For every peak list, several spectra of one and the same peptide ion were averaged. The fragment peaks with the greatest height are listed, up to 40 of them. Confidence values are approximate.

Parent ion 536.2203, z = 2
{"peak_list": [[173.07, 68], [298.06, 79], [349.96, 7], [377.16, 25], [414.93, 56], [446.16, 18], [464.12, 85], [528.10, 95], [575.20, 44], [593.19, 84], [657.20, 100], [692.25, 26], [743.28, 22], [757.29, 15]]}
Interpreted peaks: 528.10 is y4 | 657.20 is y5 | 414.93 is b4 | 298.06 is b3-H2O | 173.07 is a2
Possible sequences:
* EADVESM(+15.99)M(+15.99)K - 0.90
Elemental formula: C41H70N10O19S2
Calculated monoisotopic mass: 1070.4260 Da
Matched intensity: 55%
Cleavages seen: 2 of 8

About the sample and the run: The material is from Zea mays. Fragmentation: HCD. Fragments were measured at unit resolution, so match them within 0.5 m/z.